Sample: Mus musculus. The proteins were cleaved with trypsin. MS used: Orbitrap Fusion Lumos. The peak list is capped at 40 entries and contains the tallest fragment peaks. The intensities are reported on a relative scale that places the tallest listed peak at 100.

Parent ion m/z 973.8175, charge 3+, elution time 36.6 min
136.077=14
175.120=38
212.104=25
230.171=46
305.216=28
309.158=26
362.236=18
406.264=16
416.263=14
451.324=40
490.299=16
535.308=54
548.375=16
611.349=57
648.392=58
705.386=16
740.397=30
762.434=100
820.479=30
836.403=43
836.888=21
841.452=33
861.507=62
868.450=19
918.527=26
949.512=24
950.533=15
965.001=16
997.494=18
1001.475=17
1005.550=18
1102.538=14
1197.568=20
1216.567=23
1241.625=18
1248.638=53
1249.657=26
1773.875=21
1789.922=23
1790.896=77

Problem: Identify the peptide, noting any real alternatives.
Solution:
1. [TMTpro]-TELNVGSQDPPNFNTC[Carbamidomethyl]TEC[Carbamidomethyl]K[TMTpro] [almost certain, 99%]

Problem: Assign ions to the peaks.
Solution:
212.104  internal-PN
305.216  tag ion
309.158  internal-PPN
406.264  b1+
451.324  y1+
535.308  b2+
611.349  y2+
648.392  b3+
740.397  y3+
762.434  b4+
836.403  y11++
841.452  y4+
861.507  b5+
918.527  b6+
1001.475  y5+
1005.550  b7+
1102.538  y6+
1216.567  y7+
1248.638  b9+

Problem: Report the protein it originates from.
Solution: Protein piccolo (Pclo, Q9QYX7), residues 1002 to 1021.